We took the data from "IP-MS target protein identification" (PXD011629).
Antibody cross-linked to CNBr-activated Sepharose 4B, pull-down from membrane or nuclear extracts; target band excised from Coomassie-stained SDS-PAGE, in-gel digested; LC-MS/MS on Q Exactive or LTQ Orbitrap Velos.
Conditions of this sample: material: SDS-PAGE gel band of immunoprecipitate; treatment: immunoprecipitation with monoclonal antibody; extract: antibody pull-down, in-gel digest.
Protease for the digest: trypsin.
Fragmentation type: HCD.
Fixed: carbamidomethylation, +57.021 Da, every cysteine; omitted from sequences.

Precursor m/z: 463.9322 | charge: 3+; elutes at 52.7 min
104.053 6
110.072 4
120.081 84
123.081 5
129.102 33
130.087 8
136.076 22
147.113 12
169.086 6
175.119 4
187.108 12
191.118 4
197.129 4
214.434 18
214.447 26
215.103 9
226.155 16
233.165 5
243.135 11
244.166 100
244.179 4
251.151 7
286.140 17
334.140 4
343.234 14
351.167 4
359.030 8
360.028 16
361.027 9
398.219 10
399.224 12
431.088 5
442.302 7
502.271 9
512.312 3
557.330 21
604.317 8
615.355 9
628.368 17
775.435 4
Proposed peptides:
* MKIELFADVVPK: high, 99%
Modifications: none; Chemical formula: C65H108N14O17S; Precursor error: +0.7 ppm; From protein: Peptidyl-prolyl cis-trans isomerase H (PPIH, O43447); Position in protein: 27-38; Precursor neutral mass: 1388.775 Da; Stretches of unproven order: M1-E4
Peak labels:
y2: 244.166
imm. F: 120.081
y1-H2O: 129.102
y5: 557.330
ADV internal: 286.140
y6: 628.368
y2-H2O: 226.155
y3: 343.234
y1: 147.113
DV-CO internal: 187.108
IE internal: 243.135
b4: 502.271
b5: 615.355
DV internal: 215.103
y1-NH3: 130.087
y4: 442.302
imm. M: 104.053
VP internal: 197.129
FAD internal: 334.140
y7: 775.435